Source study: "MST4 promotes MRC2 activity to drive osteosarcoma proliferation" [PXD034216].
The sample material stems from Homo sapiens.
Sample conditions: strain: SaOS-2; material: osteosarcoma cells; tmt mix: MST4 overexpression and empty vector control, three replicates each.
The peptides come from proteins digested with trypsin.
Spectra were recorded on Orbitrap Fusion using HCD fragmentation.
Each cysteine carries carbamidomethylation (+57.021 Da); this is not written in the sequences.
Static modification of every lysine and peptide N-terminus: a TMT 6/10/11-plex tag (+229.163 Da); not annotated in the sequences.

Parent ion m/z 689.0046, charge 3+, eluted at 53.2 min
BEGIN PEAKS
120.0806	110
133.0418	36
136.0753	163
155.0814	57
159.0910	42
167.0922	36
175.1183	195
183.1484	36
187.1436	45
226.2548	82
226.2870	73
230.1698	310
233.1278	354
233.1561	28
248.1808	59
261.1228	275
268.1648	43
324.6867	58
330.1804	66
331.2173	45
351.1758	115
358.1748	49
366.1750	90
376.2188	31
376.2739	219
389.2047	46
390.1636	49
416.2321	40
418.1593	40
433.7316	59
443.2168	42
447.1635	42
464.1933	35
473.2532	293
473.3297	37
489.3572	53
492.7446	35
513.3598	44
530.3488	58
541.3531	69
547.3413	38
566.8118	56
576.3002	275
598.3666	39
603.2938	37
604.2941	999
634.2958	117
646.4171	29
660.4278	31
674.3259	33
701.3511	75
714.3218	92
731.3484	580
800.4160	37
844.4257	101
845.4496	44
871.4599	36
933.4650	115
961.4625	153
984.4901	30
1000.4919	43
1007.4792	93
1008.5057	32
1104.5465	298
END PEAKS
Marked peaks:
133.0418 imm C(cam)
136.0753 imm Y
155.0814 int. PG
175.1183 y1
230.1698 intact tag
233.1278 int. PY-28
261.1228 int. PY
268.1648 int. LPG
358.1748 int. PPY
366.1750 y6^2
416.2321 b2
447.1635 y3-17
464.1933 y3
473.2532 b3
576.3002 a4
604.2941 b4
634.2958 y5
674.3259 y11-17^2
701.3511 b5
714.3218 y6-17
731.3484 y6
844.4257 y7
933.4650 a7
961.4625 b7
1104.5465 y9
Candidates:
#1 GEGMPPYPYLPGICER: 0.99
Modified residues: only the fixed ones | Calculated mass: 2064.0012 Da | Bonds covered: 10 of 15 | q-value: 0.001 | Source protein: Anaphase-promoting complex subunit 1 (ANAPC1, Q9H1A4) | Protein positions: 854-869 | Taxon: Homo sapiens | Measured neutral mass: 2063.992 Da